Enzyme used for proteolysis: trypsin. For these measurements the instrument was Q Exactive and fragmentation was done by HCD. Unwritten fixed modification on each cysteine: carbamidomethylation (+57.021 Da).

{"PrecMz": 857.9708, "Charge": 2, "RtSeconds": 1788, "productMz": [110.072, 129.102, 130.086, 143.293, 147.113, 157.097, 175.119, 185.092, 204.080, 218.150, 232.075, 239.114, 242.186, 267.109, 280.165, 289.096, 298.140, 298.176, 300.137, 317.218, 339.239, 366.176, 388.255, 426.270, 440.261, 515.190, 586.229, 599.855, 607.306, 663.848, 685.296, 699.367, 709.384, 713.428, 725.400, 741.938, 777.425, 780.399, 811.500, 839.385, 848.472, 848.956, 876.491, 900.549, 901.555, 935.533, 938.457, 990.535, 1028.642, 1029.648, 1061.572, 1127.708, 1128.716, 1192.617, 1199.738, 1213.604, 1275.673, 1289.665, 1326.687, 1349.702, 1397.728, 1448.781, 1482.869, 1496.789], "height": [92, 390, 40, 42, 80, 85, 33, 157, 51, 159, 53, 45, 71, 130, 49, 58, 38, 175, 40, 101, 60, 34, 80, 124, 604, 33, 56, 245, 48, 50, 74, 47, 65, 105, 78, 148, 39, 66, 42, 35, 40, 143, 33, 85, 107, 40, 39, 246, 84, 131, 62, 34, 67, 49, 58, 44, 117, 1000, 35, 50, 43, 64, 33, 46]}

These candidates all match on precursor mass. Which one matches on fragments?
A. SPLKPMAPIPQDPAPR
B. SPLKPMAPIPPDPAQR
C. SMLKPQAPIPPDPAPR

Candidate A.

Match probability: 0.99
Fragment matches:
1289.665 y12
440.261 y4
990.535 y9
298.176 b3
185.092 b2
848.956 precursor-H2O 2+
426.270 b4
1275.673 b12
157.097 a2
725.400 b7
242.186 int. LK
780.399 y7
709.384 y13 2+
1061.572 y10
339.239 int. PLK
1192.617 y11
280.165 b3-H2O
300.137 int. PMA
935.533 b9
175.119 y1